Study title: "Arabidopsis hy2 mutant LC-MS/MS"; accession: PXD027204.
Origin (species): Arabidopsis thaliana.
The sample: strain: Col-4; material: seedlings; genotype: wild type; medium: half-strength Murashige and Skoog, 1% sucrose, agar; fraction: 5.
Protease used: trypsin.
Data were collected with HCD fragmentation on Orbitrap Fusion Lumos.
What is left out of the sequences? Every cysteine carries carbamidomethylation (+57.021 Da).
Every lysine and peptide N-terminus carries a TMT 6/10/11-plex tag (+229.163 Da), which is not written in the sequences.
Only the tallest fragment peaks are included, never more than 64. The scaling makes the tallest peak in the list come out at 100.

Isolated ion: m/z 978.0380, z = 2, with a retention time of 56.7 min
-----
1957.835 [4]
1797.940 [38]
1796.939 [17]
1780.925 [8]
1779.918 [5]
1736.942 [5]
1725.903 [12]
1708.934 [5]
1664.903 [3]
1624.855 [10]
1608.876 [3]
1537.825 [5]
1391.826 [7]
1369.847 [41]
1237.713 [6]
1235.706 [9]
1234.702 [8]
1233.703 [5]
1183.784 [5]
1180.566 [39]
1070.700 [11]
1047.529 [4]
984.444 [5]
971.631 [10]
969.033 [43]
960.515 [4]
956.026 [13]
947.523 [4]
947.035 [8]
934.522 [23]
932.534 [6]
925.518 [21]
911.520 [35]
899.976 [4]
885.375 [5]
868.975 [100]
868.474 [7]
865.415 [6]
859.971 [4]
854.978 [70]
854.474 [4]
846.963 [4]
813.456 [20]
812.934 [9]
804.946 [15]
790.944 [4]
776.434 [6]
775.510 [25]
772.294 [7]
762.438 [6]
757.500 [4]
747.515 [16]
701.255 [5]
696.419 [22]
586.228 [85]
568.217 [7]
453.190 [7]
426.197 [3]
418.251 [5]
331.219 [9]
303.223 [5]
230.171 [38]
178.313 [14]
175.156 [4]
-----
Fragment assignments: y6 701.26, y7 +A 772.29, y8 +I 885.38, y9 +V 984.44, y11 +PV 1180.57, y12 +K 1537.83, y13 +S 1624.86, y13++ 812.93, b1 +T 331.22, b2 +S 418.25, b3 +K 775.51, b5 +PV 971.63, b6 +V 1070.70, b7 +I 1183.78, b9 +AD[Cation:Na] 1391.83, b9++ 696.42, b10++ +C 776.43, b11 +G 1608.88, b11++ 804.95, b12 +Q 1736.94, b12++ 868.98, b13++ +I 925.52, b3-H2O 757.50, b12-H2O++ 859.97, a1 303.22, a3 747.52, precursor-H2O++ 969.03, whole tag 230.17
Proposed peptide: TSKPVVIADCGQIS and a sodium ion in place of a proton (+21.982 Da), position not fixed by the fragments (highly likely, 90%)
Source protein: Peptidyl-prolyl cis-trans isomerase CYP19-1 (CYP19-1, Q38900)
Location: 160-173
Protein's organism: Arabidopsis thaliana
Observed mass: 1954.061 Da